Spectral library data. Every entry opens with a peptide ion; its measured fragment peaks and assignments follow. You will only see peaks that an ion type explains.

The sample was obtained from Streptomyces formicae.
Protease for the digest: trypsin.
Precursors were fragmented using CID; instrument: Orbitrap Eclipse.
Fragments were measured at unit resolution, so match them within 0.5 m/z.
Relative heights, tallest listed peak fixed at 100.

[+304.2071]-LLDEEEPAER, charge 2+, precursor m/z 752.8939
287.1,5 "y2-NH3"
418.3,50 "b1"
419.2,9 "b1 13C"
455.2,15 "y4-NH3"
472.3,100 "y4"
503.5,3 "a2"
601.3,44 "y5"
646.4,78 "b3"
775.4,18 "b4"
841.4,2 "y7-H2O"
842.3,6 "y7-NH3"
859.4,61 "y7"
904.5,31 "b5"
974.3,13 "y8"
1016.5,3 "b6-NH3"
1033.5,75 "b6"
1087.4,14 "y9"
1201.6,15 "b8"
1202.5,5 "b8 13C"
1330.7,12 "b9"
P(correct): 99%

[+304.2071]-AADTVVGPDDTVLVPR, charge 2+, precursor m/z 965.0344
272.1,4 "y2"
348.3,3 "a1"
371.2,3 "y3"
376.3,16 "b1"
447.2,8 "b2"
484.4,6 "y4"
562.3,58 "b3"
583.4,4 "y5"
645.4,4 "b4-H2O"
663.4,19 "b4"
684.4,61 "y6"
734.5,6 "a5"
744.4,7 "b5-H2O"
762.5,54 "b5"
799.5,42 "y7"
800.5,3 "y7 13C"
833.5,2 "a6"
843.5,2 "b6-H2O"
861.5,90 "b6"
862.4,5 "b6 13C"
918.5,26 "b7"
919.5,4 "b7 13C"
956.0,15 "precursor-H2O++"
1011.6,24 "y9"
1012.5,4 "y9 13C"
1068.6,100 "y10"
1069.6,21 "y10 13C"
1130.6,29 "b9"
1131.6,3 "b9 13C"
1167.6,63 "y11"
1227.7,2 "b10-H2O"
1245.6,54 "b10"
1246.5,6 "b10 13C"
1266.7,21 "y12"
1267.7,5 "y12 13C"
1346.6,4 "b11"
1349.7,3 "y13-H2O"
1367.7,100 "y13"
1368.7,21 "y13 13C"
1445.7,6 "b12"
1464.7,3 "y14-H2O"
1482.8,25 "y14"
1483.7,3 "y14 13C"
1553.8,32 "y15"
1554.9,6 "y15 13C"
1558.8,16 "b13"
1639.8,3 "b14-H2O"
1657.9,28 "b14"
1658.9,4 "b14 13C"
1754.8,2 "b15"
P(correct): 99%

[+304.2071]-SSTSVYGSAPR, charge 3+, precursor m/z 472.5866
136.0,8 "imm Y"
272.2,14 "y2"
325.6,52 "y6++"
343.2,18 "y3"
374.7,87 "b5-H2O++"
375.2,29 "y7++"
383.7,54 "b5++"
430.3,28 "y4"
451.3,20 "a2"
456.2,34 "b6-H2O++"
487.3,100 "y5"
488.3,15 "y5 13C"
493.8,31 "b7++"
537.3,23 "b8++"
649.4,15 "b4-H2O"
650.4,80 "y6"
651.4,16 "y6 13C"
667.4,20 "b4"
668.3,3 "b4 13C"
766.4,82 "b5"
P(correct): 99%

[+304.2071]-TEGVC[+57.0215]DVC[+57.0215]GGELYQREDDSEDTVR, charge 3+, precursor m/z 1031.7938
375.2,28 "y3"
376.3,4 "y3 13C"
406.3,4 "b1"
490.3,7 "y4"
535.3,8 "b2"
691.4,11 "b4"
692.4,5 "b4 13C"
706.3,100 "y6"
707.3,29 "y6 13C"
756.9,6 "y12++"
813.4,13 "y13++"
821.4,53 "y7"
822.3,17 "y7 13C"
851.4,4 "b5"
966.4,65 "b6"
967.4,21 "b6 13C"
1064.4,35 "y18++"
1065.5,57 "y9"
1079.4,7 "b16++"
1137.5,53 "b17++"
1194.5,62 "b18++"
1280.5,26 "y22++"
1302.6,14 "b20++"
1345.0,14 "y23++"
1360.5,74 "b21++"
1460.6,29 "b23++"
P(correct): 99%

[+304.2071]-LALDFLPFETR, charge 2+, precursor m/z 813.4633
276.2,15 "y2"
390.3,10 "a1"
418.3,25 "b1"
489.3,20 "b2"
602.4,12 "b3"
632.4,10 "y5-NH3"
649.3,31 "y5"
717.4,78 "b4"
718.3,5 "b4 13C"
762.3,6 "y6"
804.4,9 "precursor-H2O++"
864.6,23 "b5"
909.5,100 "y7"
910.4,8 "y7 13C"
977.6,54 "b6"
978.6,6 "b6 13C"
1024.5,19 "y8"
1137.5,19 "y9"
1208.6,57 "y10"
1209.6,8 "y10 13C"
1221.7,7 "b8"
1350.7,25 "b9"
1451.7,6 "b10"
P(correct): 99%

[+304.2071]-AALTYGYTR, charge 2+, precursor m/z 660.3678
348.2,15 "a1"
376.2,74 "b1"
422.2,7 "y3-NH3"
439.3,5 "y3"
447.3,27 "b2"
479.2,11 "y4-NH3"
496.2,7 "y4"
532.3,6 "a3"
560.4,34 "b3"
642.4,47 "y5-NH3"
651.4,100 "precursor-H2O++"
760.4,24 "y6"
806.4,15 "b5-H2O"
824.5,22 "b5"
873.5,23 "y7"
874.5,5 "y7 13C"
881.5,39 "b6"
882.5,5 "b6 13C"
944.5,65 "y8"
945.4,6 "y8 13C"
1044.6,38 "b7"
1145.6,31 "b8"
1146.6,6 "b8 13C"
P(correct): 99%